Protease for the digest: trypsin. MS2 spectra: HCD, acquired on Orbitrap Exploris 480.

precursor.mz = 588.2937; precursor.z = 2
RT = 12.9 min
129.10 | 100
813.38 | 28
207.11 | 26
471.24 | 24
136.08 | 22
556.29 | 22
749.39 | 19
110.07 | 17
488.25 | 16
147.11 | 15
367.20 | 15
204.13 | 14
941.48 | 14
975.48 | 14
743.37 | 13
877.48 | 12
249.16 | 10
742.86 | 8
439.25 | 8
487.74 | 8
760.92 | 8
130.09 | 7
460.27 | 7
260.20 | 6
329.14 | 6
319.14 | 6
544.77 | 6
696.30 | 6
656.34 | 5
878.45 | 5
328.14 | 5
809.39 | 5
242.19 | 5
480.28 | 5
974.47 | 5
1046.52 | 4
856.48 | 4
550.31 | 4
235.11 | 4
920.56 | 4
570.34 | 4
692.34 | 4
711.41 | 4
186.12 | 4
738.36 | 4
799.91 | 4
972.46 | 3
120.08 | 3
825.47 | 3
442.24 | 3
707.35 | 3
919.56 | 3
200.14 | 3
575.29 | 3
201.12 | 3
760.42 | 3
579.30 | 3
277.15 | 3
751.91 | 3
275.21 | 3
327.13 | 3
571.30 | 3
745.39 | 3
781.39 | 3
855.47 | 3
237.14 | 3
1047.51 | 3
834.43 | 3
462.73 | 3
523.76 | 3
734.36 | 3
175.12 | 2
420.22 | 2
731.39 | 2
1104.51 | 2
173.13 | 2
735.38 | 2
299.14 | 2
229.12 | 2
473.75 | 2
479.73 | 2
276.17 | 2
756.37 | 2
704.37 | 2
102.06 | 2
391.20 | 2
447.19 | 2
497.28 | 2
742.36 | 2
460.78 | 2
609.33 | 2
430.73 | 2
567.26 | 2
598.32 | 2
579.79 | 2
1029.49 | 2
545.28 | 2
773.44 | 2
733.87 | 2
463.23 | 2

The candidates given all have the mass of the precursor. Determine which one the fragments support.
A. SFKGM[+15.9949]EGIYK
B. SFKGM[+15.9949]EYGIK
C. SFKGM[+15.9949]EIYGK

C

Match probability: 0.99
Assigned peaks: y_1-H2O 129.10; y_7 813.38; a_2 207.11; y_8(2+) 471.24; imm. Y 136.08; parent-CH4SO(2+) 556.29; y_7-CH4SO 749.39; y_1 147.11; y_3 367.20; y_2 204.13; y_8 941.48; y_8-CH4SO 877.48; y_8-CH4SO(2+) 439.25; y_1-NH3 130.09; y_9(2+) 544.77; b_6 696.30; b_7 809.39; y_4 480.28; b_2 235.11; y_2-H2O 186.12; y_6-H2O 738.36; b_8 972.46; imm. F 120.08; b_7-CH4SO 745.39; a_7 781.39; y_8-NH3(2+) 462.73; b_4 420.22; y_6 756.37; imm. E 102.06; y_5 609.33; b_5 567.26; b_9 1029.49